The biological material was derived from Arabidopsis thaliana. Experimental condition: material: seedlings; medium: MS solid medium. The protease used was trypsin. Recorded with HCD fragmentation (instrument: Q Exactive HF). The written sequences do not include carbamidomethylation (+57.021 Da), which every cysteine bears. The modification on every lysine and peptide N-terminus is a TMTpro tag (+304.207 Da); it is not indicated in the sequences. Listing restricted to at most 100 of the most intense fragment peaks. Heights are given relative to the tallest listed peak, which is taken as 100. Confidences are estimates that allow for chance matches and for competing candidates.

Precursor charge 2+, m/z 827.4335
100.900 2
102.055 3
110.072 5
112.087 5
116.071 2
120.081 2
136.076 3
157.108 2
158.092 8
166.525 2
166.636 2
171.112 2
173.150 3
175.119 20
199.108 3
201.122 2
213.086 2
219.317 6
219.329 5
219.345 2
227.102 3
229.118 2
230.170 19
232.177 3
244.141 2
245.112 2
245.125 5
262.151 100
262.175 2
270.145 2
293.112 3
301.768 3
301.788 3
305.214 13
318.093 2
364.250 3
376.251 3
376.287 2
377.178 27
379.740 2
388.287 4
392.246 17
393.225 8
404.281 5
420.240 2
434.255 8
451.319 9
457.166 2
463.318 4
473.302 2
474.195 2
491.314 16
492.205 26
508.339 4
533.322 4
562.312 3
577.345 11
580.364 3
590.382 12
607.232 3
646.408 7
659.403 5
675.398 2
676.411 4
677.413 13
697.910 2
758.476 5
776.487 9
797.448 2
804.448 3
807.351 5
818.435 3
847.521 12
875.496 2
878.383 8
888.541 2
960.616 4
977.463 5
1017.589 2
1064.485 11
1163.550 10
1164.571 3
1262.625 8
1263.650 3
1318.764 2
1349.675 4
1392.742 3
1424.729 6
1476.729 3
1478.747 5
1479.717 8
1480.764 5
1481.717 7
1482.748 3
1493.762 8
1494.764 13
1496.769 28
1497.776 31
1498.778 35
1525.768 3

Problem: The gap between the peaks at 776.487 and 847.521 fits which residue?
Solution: The gap is 71.034, which matches alanine (A), residue mass 71.037.

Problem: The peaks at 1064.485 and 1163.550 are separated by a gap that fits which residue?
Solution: gap=99.065; residue=valine (V); residue mass=99.068

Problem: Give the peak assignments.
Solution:
| m/z | ion |
|---|---|
| 112.087 | imm. R-NH3 |
| 157.108 | y1-H2O |
| 158.092 | y1-NH3 |
| 171.112 | internal VA |
| 175.119 | y1 |
| 201.122 | internal LS |
| 244.141 | y2-H2O |
| 245.125 | y2-NH3 |
| 262.151 | y2 |
| 305.214 | whole tag |
| 318.093 | internal SDD |
| 364.250 | a1 |
| 377.178 | y3 |
| 392.246 | b1 |
| 463.318 | a2 |
| 473.302 | b2-H2O |
| 474.195 | y4-H2O |
| 491.314 | b2 |
| 492.205 | y4 |
| 590.382 | b3 |
| 607.232 | y5 |
| 659.403 | b4-H2O |
| 677.413 | b4 |
| 758.476 | b5-H2O |
| 776.487 | b5 |
| 807.351 | y7 |
| 818.435 | precursor-H2O++ |
| 847.521 | b6 |
| 878.383 | y8 |
| 960.616 | b7 |
| 977.463 | y9 |
| 1064.485 | y10 |
| 1163.550 | y11 |
| 1262.625 | y12 |

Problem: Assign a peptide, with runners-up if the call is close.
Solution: SVVSVALSDDDSR
ID confidence: secure

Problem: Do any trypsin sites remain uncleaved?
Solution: There are none.

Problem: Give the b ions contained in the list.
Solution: b1, b2, b3, b4, b5, b6 and b7.

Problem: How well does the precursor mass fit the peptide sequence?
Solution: The calculated m/z equals 827.4344; accordingly, the error equals -1.0 ppm.